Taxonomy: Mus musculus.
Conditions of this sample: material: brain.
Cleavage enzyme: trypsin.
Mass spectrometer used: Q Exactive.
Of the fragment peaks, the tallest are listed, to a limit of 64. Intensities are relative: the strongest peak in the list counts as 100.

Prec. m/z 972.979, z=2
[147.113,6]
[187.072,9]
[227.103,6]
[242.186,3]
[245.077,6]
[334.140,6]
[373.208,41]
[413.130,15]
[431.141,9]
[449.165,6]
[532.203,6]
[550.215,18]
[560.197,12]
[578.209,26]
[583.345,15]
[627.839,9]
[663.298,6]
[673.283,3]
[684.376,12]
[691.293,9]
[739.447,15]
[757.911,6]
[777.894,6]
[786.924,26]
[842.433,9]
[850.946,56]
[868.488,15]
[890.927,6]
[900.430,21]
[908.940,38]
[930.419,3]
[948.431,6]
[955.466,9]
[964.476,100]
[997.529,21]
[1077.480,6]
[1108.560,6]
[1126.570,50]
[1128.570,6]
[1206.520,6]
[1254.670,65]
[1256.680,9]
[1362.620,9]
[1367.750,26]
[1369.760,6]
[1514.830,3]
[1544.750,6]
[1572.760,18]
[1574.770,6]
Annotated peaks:
147.113 → y1 +K
373.208 → y3 +PE
583.345 → y5 +PL
739.447 → y6 +R
868.488 → y7 +E
997.529 → y8 +E
1126.570 → y9 +E
1254.670 → y10 +K
627.839 → y10 2+
1367.750 → y11 +I
684.376 → y11 2+
1514.830 → y12 +F
757.911 → y12 2+
850.946 → y14 2+ +EG
245.077 → b2 +ED
431.141 → b4 +EG
578.209 → b5 +F
691.293 → b6 +I
948.431 → b8 +KE
1077.480 → b9 +E
1206.520 → b10 +E
1362.620 → b11 +R
1572.760 → b13 +PL
1108.560 → y9-H2O
842.433 → y14-NH3 2+
413.130 → b4-H2O
560.197 → b5-H2O
673.283 → b6-H2O
930.419 → b8-H2O
890.927 → b15-H2O 2+
550.215 → a5
663.298 → a6
1544.750 → a13
964.476 → prec-NH3 2+
187.072 → int EG
227.103 → int PE
242.186 → int IK
334.140 → int EGF
449.165 → int DEGF
Match: EDEGFIKEEERPLPEK
Confidence in the match: secure, 99%
Modifications: none
Formula: C85H133N21O31
Intensity explained: 83%
Backbone bonds with an ion: 11 of 15
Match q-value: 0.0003
Protein: Potassium voltage-gated channel subfamily A member 1 (Kcna1, P16388)
Position in protein: 132-147
Species: Mus musculus